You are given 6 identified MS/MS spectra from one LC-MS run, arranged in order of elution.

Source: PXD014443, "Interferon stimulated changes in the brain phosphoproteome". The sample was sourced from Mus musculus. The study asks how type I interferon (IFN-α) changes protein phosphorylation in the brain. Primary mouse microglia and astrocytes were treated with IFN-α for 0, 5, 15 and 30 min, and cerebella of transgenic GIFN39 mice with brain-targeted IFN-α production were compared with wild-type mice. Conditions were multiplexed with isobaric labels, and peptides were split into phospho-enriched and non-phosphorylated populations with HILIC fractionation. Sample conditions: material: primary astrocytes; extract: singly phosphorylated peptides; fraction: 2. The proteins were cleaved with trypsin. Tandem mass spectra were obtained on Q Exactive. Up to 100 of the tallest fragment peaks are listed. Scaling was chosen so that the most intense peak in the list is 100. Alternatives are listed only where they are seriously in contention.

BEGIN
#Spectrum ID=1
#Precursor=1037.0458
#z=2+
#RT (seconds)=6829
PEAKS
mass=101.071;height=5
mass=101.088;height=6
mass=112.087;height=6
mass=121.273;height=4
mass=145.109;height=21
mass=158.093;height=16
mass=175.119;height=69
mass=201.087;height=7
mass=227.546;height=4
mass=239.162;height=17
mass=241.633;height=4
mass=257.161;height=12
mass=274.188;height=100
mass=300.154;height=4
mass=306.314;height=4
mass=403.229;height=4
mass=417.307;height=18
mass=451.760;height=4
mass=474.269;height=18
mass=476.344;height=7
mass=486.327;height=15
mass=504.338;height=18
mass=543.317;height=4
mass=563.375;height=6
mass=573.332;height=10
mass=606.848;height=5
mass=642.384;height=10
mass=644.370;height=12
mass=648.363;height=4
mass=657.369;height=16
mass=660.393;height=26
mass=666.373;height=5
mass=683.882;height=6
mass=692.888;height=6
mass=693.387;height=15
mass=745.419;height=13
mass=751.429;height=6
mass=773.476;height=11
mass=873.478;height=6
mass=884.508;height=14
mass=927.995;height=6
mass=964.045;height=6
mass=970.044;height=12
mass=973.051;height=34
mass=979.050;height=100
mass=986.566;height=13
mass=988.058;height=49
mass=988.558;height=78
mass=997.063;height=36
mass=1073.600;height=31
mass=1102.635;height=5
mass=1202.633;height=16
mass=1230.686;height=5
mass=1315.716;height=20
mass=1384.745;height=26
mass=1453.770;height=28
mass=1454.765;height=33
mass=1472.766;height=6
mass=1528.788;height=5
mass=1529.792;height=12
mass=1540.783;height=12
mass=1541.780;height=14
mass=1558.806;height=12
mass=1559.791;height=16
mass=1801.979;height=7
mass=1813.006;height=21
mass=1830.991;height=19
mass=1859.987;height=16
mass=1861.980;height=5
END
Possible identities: {"[iTRAQ4plex]-K[iTRAQ4plex]SSS[Phospho]LESLQTAVAEVR": "very likely, 95%"}
Error: +0.6 ppm | Observed mass: 2072.077 Da | Stretches of unproven order: S3-S4
Explained peaks:
101.071,Imm-Q
112.087,Imm-R-NH3
145.109,intact tag
158.093,y1-NH3
175.119,y1
201.087,int AE
257.161,y2-NH3
274.188,y2
300.154,int VAE
403.229,y3
417.307,b1
474.269,y4
476.344,a2
486.327,b2-H2O
504.338,b2
563.375,a3
573.332,y5
644.370,y6
660.393,b4-H3PO4
666.373,b10-H3PO4^2
692.888,y13-H3PO4^2
745.419,y7
751.429,b12-H3PO4^2
773.476,b5-H3PO4
873.478,y8
986.566,y9
988.058,precursor-H3PO4^2
988.558,precursor-H3PO4^2 isotope
1073.600,y10
1102.635,b8-H3PO4
1202.633,y11
1230.686,b9-H3PO4
1315.716,y12
1384.745,y13-H3PO4
1558.806,y15-H3PO4

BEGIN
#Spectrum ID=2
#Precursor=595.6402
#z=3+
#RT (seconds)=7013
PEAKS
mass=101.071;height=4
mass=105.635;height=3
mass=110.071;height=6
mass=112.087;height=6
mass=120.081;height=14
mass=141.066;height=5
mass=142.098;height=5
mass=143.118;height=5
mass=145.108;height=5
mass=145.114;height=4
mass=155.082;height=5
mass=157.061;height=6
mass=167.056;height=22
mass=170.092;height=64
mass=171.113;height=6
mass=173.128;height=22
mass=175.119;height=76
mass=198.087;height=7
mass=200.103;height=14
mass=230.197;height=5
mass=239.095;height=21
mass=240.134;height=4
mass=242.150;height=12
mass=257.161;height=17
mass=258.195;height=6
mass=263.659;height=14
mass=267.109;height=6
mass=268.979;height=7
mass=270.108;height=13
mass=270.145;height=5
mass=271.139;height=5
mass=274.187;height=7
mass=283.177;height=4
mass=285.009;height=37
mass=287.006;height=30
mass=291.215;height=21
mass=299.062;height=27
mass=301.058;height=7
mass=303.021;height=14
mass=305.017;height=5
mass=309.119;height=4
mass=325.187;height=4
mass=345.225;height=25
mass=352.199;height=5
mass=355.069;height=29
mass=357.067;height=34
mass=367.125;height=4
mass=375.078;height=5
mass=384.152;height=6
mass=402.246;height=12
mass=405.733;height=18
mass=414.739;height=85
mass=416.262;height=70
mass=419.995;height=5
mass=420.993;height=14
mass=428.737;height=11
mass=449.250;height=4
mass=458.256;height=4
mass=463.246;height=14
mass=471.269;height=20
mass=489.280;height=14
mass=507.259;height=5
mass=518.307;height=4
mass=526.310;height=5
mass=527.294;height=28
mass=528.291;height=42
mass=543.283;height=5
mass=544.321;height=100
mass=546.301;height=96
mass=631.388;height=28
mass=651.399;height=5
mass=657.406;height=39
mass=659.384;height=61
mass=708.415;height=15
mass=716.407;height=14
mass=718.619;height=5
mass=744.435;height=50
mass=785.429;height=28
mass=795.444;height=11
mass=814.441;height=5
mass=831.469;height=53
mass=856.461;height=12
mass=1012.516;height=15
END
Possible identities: {"[iTRAQ4plex]-LGSSGLGS[Phospho]ASSIQAAVR": "near certain, 99%"}
Error: +2.0 ppm | Observed mass: 1783.899 Da | Stretches of unproven order: G2-S3, S8-A9
Explained peaks:
101.071,Imm-Q
112.087,Imm-R-NH3
143.118,int GL-CO
145.108,intact tag
171.113,int GL
175.119,y1
200.103,int QA
230.197,a1
242.150,int IQ
257.161,y2-NH3
258.195,b1
271.139,int QAA
274.187,y2
345.225,y3
402.246,b3
416.262,y4
471.269,b4-H2O
489.280,b4
518.307,a5
527.294,y5-NH3
528.291,b5-H2O
544.321,y5
546.301,b5
631.388,a6
657.406,y6
659.384,b6
716.407,b7
744.435,y7
785.429,b8-H3PO4
814.441,y8-NH3
831.469,y8
856.461,b9-H3PO4

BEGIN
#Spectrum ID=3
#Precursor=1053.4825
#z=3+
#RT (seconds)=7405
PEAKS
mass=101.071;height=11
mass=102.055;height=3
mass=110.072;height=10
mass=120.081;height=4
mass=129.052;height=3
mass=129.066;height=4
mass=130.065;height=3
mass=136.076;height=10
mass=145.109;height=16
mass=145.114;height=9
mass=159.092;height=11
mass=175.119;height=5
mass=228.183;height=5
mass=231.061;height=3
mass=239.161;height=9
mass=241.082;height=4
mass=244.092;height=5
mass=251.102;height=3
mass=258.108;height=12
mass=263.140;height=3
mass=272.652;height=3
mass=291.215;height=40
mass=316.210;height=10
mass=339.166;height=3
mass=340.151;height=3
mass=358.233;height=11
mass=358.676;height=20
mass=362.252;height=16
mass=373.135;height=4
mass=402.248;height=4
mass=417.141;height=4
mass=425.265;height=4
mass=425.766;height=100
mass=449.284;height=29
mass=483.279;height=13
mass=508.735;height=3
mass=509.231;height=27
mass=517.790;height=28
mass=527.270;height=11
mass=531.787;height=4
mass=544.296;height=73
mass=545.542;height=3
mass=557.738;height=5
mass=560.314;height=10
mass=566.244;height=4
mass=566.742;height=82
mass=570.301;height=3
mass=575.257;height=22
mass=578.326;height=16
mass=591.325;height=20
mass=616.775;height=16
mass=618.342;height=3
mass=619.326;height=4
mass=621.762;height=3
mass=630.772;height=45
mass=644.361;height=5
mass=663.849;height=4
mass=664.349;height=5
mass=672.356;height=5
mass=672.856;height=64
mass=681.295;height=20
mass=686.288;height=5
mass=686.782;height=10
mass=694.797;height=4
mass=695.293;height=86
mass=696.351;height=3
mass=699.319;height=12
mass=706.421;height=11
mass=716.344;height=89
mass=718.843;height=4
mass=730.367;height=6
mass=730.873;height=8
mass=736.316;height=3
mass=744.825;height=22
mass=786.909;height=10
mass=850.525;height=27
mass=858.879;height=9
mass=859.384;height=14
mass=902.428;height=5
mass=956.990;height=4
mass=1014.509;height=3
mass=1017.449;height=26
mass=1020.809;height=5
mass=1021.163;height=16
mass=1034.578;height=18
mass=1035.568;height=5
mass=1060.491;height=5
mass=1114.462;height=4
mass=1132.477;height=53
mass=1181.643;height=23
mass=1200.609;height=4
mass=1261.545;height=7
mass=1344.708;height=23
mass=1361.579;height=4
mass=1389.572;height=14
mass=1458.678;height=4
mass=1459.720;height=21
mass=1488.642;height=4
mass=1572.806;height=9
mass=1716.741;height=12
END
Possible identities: {"[iTRAQ4plex]-GRADGDWDDQEVLDYFS[Phospho]DK[iTRAQ4plex]ESAK[iTRAQ4plex]": "near certain, 99%"}
Error: +0.4 ppm | Observed mass: 3157.426 Da | Stretches of unproven order: G1-R2, A3-D4, G5-D6, L13-D14, Y15-S17
Explained peaks:
101.071,Imm-Q
102.055,Imm-E
120.081,Imm-F
136.076,Imm-Y
145.109,intact tag
159.092,Imm-W
231.061,int DD
244.092,int DQ
258.108,int QE
272.652,b4^2
291.215,y1
358.233,b2
358.676,b6^2
362.252,y2
373.135,int DQE
402.248,int K[iTRAQ4plex]E
417.141,int DWD
425.766,y5^2
449.284,y3
483.279,y6^2
509.231,b8^2
517.790,y7-H3PO4^2
527.270,b4-NH3
544.296,b4
557.738,b9-H2O^2
560.314,y4-H2O
566.742,b9^2
578.326,y4
591.325,y8-H3PO4^2
621.762,b10-H2O^2
630.772,b10^2
672.856,y9-H3PO4^2
686.288,b11-H2O^2
686.782,b11-NH3^2
695.293,b11^2
699.319,b6-NH3
716.344,b6
730.367,y10-H3PO4^2
730.873,y10-H3PO4^2 isotope
736.316,b12-NH3^2
744.825,b12^2
786.909,y11-H3PO4^2
850.525,y5
858.879,b14^2
859.384,b14^2 isotope
902.428,b7
1017.449,b8
1034.578,y7-H3PO4
1114.462,b9-H2O
1132.477,b9
1181.643,y8-H3PO4
1344.708,y9-H3PO4
1361.579,a11
1389.572,b11
1459.720,y10-H3PO4
1488.642,b12
1572.806,y11-H3PO4

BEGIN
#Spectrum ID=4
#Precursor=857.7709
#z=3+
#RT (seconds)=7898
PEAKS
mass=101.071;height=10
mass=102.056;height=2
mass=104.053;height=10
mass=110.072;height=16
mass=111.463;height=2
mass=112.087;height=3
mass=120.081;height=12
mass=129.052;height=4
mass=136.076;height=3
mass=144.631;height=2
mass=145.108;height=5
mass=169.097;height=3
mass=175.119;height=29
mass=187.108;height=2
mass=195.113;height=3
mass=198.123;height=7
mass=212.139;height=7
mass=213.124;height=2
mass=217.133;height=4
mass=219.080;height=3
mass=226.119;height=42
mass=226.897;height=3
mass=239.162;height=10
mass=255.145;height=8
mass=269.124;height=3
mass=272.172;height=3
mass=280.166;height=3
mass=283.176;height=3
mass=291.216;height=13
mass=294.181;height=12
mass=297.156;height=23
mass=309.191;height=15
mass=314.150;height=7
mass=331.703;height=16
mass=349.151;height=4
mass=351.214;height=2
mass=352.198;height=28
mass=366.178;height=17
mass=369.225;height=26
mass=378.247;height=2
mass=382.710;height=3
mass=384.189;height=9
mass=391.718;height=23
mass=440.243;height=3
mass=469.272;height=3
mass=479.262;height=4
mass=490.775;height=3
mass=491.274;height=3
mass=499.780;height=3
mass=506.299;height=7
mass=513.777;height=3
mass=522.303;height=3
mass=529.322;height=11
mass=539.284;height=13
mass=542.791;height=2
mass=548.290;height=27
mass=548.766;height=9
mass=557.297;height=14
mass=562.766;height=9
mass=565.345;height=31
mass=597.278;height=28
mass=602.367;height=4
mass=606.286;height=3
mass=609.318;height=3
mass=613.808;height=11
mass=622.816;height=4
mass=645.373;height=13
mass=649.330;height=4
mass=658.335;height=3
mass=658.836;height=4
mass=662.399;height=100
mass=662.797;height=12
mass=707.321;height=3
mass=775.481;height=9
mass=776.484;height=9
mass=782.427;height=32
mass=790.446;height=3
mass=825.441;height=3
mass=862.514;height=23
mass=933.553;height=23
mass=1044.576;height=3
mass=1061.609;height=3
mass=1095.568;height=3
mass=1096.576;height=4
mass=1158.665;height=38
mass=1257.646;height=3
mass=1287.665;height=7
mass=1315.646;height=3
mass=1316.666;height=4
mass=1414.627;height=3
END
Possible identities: {"[iTRAQ4plex]-VERPSS[Phospho]PFSMAPQASLPPVPPR": "very likely, 85%", "[iTRAQ4plex]-VERPS[Phospho]SPFSMAPQASLPPVPPR": "long shot, 10%"}
Error: +2.7 ppm | Observed mass: 2570.291 Da | Stretches of unproven order: V1-R3, P4-F8, M10-A11, P18-V19
Explained peaks for the first candidate:
101.071,Imm-Q
102.056,Imm-E
104.053,Imm-M
112.087,Imm-R-NH3
120.081,Imm-F
145.108,intact tag
169.097,int AP
175.119,y1
195.113,int PP
198.123,int PQ-CO
219.080,int SM
226.119,int PQ
255.145,y2-NH3
272.172,y2
283.176,y5^2
294.181,int PPV
297.156,int APQ
331.703,y6^2
351.214,y3-H2O
352.198,y3-NH3
369.225,y3
384.189,int PQAS
391.718,b6-H3PO4^2
440.243,b7-H3PO4^2
513.777,b8-H3PO4^2
522.303,y10-H2O^2
529.322,b3
557.297,b9-H3PO4^2
562.766,b8^2
565.345,y5
597.278,b9-H2O^2
606.286,b9^2
622.816,b10-H3PO4^2
645.373,y6-NH3
658.335,b11-H3PO4^2
658.836,b11-H3PO4^2 isotope
662.399,y6
662.797,b10-H2O^2
707.321,b11^2
775.481,y7
776.484,y7 isotope
782.427,b6-H3PO4
862.514,y8
933.553,y9
1044.576,y10-NH3
1061.609,y10
1158.665,y11

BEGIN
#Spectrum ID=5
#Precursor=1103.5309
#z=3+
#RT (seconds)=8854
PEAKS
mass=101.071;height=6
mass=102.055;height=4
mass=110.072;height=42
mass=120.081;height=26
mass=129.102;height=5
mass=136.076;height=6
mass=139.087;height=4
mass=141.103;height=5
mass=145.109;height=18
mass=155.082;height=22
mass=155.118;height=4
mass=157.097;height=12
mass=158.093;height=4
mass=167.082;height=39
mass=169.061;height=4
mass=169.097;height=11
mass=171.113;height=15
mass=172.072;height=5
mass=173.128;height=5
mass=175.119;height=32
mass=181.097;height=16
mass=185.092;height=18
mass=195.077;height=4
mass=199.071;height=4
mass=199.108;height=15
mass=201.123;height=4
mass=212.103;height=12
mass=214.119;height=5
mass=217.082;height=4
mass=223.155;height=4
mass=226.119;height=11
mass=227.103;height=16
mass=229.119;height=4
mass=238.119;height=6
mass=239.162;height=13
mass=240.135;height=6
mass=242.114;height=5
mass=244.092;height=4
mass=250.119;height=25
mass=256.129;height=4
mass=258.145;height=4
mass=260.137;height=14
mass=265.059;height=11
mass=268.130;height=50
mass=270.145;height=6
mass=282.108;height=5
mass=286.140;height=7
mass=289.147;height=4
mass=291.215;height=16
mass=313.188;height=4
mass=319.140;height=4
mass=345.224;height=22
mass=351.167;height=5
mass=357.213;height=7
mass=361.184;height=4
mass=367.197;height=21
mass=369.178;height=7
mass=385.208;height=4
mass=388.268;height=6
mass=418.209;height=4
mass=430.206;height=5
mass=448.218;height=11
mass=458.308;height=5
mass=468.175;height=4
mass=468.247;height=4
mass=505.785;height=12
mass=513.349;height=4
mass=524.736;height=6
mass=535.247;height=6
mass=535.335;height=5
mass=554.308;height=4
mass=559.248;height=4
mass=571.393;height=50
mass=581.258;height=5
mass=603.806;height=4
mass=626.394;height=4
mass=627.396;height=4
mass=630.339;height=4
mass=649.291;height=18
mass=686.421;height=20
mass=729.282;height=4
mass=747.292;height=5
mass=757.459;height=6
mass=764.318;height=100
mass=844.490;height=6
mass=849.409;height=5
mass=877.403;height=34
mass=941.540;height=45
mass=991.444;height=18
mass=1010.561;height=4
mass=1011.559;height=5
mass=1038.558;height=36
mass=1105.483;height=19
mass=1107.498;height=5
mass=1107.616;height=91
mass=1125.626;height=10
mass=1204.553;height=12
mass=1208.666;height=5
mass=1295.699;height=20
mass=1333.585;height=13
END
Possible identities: {"[iTRAQ4plex]-DTSSNDINGGVEPTPSTVSTPS[Phospho]PSADLLGLR": "near certain, 98%"}
Error: +3.9 ppm | Observed mass: 3307.571 Da | Stretches of unproven order: P13-S22, G29-L30
Explained peaks:
102.055,Imm-E
129.102,int GV-CO
145.109,intact tag
157.097,int GV
158.093,y1-NH3
167.082,int PS-H2O
171.113,int LG
172.072,int NG
173.128,int TV-CO
175.119,y1
181.097,int PT-H2O
185.092,int PS
199.108,int PT
201.123,int TV
214.119,int GGV
227.103,int EP
229.119,int DI
238.119,int PSA-H2O
256.129,int PSA
260.137,b1
265.059,int PS[Phospho]
268.130,int GVE-H2O
286.140,int GVE
345.224,y3
361.184,b2
385.208,int PSTV
430.206,b3-H2O
448.218,b3
458.308,y4
505.785,y10-H3PO4^2
535.247,b4
554.308,y11-H3PO4^2
571.393,y5
649.291,b5
686.421,y6
747.292,b6-NH3
757.459,y7
764.318,b6
844.490,y8
849.409,a7
877.403,b7
941.540,y9
991.444,b8
1010.561,y10-H3PO4
1011.559,y10-H3PO4 isotope
1105.483,b10
1107.616,y11-H3PO4
1204.553,b11
1208.666,y12-H3PO4
1295.699,y13-H3PO4
1333.585,b12

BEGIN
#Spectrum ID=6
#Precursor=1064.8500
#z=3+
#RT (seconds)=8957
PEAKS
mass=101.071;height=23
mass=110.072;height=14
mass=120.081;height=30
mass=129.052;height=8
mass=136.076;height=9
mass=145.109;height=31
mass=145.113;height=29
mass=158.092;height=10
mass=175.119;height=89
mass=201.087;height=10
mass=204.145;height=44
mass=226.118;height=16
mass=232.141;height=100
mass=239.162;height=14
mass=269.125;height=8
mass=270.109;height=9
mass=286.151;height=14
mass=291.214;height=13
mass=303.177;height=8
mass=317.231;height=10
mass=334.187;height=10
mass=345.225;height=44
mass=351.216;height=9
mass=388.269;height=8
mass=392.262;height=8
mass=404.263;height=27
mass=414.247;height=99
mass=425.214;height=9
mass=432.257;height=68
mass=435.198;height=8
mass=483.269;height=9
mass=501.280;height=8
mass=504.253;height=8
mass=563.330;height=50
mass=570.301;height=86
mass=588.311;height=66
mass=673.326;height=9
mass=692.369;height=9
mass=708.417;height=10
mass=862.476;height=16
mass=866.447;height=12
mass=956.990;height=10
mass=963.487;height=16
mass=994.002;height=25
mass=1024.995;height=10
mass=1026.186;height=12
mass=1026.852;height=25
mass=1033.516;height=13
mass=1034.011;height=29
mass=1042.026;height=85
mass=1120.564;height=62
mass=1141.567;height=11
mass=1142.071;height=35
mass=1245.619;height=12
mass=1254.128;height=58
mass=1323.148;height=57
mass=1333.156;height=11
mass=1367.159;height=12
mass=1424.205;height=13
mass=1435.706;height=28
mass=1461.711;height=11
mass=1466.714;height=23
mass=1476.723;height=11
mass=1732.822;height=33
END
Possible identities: {"[iTRAQ4plex]-SLSSS[Phospho]PQAQPPRPAELSDEEVAELFQR": "very likely, 85%", "[iTRAQ4plex]-SLSS[Phospho]SPQAQPPRPAELSDEEVAELFQR": "long shot, 10%"}
Error: +0.7 ppm | Observed mass: 3191.528 Da | Stretches of unproven order: S4-S5, P6-Q7, A8-Q9, P10-R12, P13-E15, L16-D18, V21-A22, L24-F25
Explained peaks for the first candidate:
101.071,Imm-Q
120.081,Imm-F
145.109,intact tag
158.092,y1-NH3
175.119,y1
201.087,int AE
204.145,a1
226.118,int PQ
232.141,b1
286.151,y2-NH3
303.177,y2
317.231,a2
345.225,b2
351.216,int PPR
404.263,a3
414.247,b3-H2O
425.214,int PQAQ
432.257,b3
501.280,b4-H2O
563.330,y4
588.311,b5-H3PO4
692.369,y5
862.476,y7
1033.516,y18-NH3^2
1034.011,y18-NH3^2 isotope
1042.026,y18^2
1120.564,y9
1141.567,y20^2
1245.619,y22-NH3^2
1254.128,y22^2
1323.148,b24-H3PO4^2
1435.706,y12
1732.822,y15